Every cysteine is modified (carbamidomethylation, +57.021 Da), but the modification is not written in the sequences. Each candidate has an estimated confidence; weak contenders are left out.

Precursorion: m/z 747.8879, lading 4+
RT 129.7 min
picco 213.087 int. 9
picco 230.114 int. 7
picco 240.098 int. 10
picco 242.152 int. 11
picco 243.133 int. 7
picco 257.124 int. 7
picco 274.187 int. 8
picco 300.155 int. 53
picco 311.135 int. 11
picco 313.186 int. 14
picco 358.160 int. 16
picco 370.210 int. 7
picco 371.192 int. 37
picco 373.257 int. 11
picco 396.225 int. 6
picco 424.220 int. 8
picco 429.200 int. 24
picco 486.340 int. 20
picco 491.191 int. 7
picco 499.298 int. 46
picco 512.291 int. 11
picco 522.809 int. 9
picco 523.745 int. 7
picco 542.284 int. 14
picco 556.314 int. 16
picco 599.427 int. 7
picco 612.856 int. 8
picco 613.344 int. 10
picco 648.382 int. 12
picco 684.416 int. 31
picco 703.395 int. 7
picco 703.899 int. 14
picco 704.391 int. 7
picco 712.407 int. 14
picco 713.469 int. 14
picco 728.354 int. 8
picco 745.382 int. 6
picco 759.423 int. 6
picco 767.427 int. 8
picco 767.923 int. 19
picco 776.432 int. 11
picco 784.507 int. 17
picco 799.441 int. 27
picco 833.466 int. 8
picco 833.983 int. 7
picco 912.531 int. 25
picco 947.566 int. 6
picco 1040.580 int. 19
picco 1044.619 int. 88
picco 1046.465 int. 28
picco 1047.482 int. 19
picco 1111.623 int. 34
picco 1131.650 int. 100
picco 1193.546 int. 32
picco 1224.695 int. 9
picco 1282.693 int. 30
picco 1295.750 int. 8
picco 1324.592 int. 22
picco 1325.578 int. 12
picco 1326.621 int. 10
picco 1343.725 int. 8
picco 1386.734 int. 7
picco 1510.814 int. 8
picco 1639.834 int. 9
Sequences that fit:
1. KPVEFGSADDFMLQQAIAQLDGKPVQR [99%]
Modified residues: none | Calculated mass: 2987.5175 Da | Precursor error: +1.7 ppm | Matched intensity: 41% | Cleavages seen: 14 of 26 | Protein: C-terminal processing peptidase (ctpA, Q1LRU0) | Position in protein: 448-474 | Order taken from the database: K1-S7, A8-D10, G22-K23, P24-R27
Annotation: 499.298 is y4, 1111.623 is y10, 1193.546 is b11, 684.416 is y6, 1046.465 is b10, 799.441 is y7, 912.531 is y8, 1324.592 is b12, 767.923 is y14-NH3²⁺, 1040.580 is y9, 556.314 is y10²⁺, 712.407 is y13²⁺, 313.186 is internal QAI, 703.899 is y13-NH3²⁺, 648.382 is y12²⁺, 776.432 is y14²⁺, 512.291 is y9-NH3²⁺, 1224.695 is y11, 1295.750 is y12, 612.856 is y11²⁺, 767.427 is y14-H2O²⁺, 728.354 is b7-NH3, 703.395 is y13-H2O²⁺, 523.745 is b10²⁺, 370.210 is internal LQQ, 745.382 is b7

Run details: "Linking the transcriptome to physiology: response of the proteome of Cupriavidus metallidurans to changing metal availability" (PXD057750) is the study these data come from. In terms of species, the sample is from Cupriavidus metallidurans CH34. The sample: medium: Tris-buffered mineral salt medium with sodium gluconate. Proteins were subjected to digestion with trypsin. MS instrument: Orbitrap Exploris 480 | fragmentation: HCD.